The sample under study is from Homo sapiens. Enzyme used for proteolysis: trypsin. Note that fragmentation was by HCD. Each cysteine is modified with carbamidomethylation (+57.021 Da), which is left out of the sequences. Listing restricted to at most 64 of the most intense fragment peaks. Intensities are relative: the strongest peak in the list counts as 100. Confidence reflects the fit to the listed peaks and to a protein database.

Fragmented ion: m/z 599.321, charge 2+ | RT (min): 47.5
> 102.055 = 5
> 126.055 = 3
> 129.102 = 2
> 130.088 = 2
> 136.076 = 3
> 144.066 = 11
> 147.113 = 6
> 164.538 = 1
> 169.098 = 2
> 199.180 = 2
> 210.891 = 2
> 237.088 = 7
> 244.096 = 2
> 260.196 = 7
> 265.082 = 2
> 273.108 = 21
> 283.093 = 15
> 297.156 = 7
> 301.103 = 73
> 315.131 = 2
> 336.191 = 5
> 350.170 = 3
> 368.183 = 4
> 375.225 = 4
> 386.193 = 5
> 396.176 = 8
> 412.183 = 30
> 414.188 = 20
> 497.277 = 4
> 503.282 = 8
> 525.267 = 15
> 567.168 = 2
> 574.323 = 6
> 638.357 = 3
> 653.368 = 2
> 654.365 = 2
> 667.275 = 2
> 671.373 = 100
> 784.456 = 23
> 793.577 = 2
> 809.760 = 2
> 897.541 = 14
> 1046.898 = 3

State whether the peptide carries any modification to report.
Reportable modification: yes; acetylation on the N-terminus.

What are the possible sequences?
1. (+42.01)-EELLPAQDIK (confidence 99%)

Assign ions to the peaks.
671.373 (y6), 301.103 (b2), 412.183 (internal PAQD), 784.456 (y7), 273.108 (a2), 414.188 (b3), 283.093 (b2-H2O), 525.267 (internal PAQDI), 897.541 (y8), 144.066 (a1), 396.176 (b3-H2O), 503.282 (y4), 260.196 (y2), 297.156 (internal PAQ), 574.323 (y5), 147.113 (y1), 102.055 (Imm-E), 386.193 (a3), 336.191 (y6^2), 375.225 (y3), 129.102 (y1-H2O), 315.131 (internal AQD), 169.098 (internal PA), 130.088 (y1-NH3), 653.368 (y6-H2O)

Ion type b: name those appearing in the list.
b2 and b3.

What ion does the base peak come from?
The peak at m/z 671.373 is the ion y6, which here means the last 6 residues (PAQDIK), charge 1+.